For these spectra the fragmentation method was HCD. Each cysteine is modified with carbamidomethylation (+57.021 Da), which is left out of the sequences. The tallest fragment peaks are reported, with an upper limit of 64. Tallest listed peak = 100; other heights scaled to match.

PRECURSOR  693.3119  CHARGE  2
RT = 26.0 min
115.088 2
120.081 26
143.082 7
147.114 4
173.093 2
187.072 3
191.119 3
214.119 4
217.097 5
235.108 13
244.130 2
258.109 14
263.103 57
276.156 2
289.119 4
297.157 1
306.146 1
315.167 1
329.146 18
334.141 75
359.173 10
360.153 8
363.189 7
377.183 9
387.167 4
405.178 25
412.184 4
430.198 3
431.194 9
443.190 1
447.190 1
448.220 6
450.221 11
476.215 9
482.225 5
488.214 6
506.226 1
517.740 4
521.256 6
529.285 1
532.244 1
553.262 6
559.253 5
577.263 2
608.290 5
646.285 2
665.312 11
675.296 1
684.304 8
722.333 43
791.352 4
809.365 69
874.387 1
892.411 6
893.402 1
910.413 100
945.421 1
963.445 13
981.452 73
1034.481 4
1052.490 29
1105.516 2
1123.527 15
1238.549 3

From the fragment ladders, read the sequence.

The precursor ion (m/z 693.3119, charge 2+) has a neutral mass of 1384.609 Da.

y ladder as read from the C-terminus, with water plus a proton (19.018) as the base:
y1 147.114: +128.096 = K
y2 276.156: +129.042 = E
y3 363.189: +87.033 = S
y4 450.221: +87.032 = S
y5 521.256: +71.035 = A
y6 608.290: +87.034 = S
y7 665.312: +57.022 = G
y8 722.333: +57.021 = G
y9 809.365: +87.032 = S
y10 910.413: +101.048 = T
y11 981.452: +71.039 = A
y12 1052.490: +71.038 = A
y13 1123.527: +71.037 = A
y14 1238.549: +115.022 = D
From the final y ion to the full peptide (MH+): 147.07 = F

b series read N-terminus first; origin at a proton (1.007):
b2 263.103: +262.096 = possibly D + F, or M + M (order not shown)
b3 334.141: +71.038 = A
b4 405.178: +71.037 = A
b5 476.215: +71.037 = A
b6 577.263: +101.048 = T

The match is FDAAATSGGSASSEK (calculated mass 1384.611 Da).

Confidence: 99%
Labelled peaks: {"115.088": "AA-CO internal", "120.081": "Imm-F", "143.082": "AA internal", "147.114": "y1", "173.093": "AT internal", "187.072": "DA internal", "214.119": "AAA internal", "235.108": "a2", "244.130": "AAT internal", "258.109": "DAA internal", "263.103": "b2", "276.156": "y2", "306.146": "a3", "315.167": "AAAT internal", "329.146": "DAAA internal", "334.141": "b3", "363.189": "y3", "377.183": "a4", "387.167": "b4-H2O", "405.178": "b4", "448.220": "a5", "450.221": "y4", "476.215": "b5", "482.225": "y11-H2O^2", "517.740": "y12-H2O^2", "521.256": "y5", "553.262": "y13-H2O^2", "559.253": "b6-H2O", "577.263": "b6", "608.290": "y6", "646.285": "b7-H2O", "665.312": "y7", "684.304": "precursor-H2O^2", "722.333": "y8", "791.352": "y9-H2O", "809.365": "y9", "892.411": "y10-H2O", "910.413": "y10", "963.445": "y11-H2O", "981.452": "y11", "1034.481": "y12-H2O", "1052.490": "y12", "1105.516": "y13-H2O", "1123.527": "y13", "1238.549": "y14"}